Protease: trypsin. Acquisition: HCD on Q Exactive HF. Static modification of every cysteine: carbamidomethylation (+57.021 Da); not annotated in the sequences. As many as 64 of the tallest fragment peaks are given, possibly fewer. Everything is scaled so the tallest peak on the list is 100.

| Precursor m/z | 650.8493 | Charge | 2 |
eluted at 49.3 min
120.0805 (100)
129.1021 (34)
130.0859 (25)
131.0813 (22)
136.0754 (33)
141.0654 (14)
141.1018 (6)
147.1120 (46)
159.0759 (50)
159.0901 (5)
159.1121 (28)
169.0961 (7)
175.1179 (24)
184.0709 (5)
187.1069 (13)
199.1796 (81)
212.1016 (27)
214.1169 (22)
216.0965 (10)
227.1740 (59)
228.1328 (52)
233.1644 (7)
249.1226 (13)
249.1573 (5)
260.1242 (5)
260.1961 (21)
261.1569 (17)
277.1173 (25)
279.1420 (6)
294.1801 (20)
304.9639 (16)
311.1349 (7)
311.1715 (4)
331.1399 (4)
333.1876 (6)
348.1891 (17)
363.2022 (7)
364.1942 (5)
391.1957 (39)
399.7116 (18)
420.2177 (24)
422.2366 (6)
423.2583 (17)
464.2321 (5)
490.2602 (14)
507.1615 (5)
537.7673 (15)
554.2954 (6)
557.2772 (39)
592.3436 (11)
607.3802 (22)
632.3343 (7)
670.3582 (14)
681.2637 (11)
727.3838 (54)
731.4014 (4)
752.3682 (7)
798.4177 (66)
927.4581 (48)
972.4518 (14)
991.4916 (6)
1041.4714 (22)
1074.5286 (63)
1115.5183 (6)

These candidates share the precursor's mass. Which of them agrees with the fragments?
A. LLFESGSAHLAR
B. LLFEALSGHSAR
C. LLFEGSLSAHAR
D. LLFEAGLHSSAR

Answer: D (LLFEAGLHSSAR). b and y ion matches: 8 for A, 11 for B, 8 for C and 14 for D.

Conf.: very high
Fragment ions:
- 120.08: imm(F)
- 199.18: a2
- 798.42: y8
- 1074.53: y10
- 227.17: b2
- 727.38: y7
- 159.08: internal SA
- 927.46: y9
- 391.20: y8-NH3 2+
- 557.28: y5
- 277.12: internal FE
- 420.22: y4
- 175.12: y1
- 131.08: internal SA-CO
- 399.71: y8 2+
- 261.16: internal LF
- 537.77: y10 2+
- 141.07: internal SA-H2O
- 670.36: y6
- 249.12: internal FE-CO
- 233.16: internal LF-CO
- 333.19: y3
- 364.19: y7 2+
- 464.23: y9 2+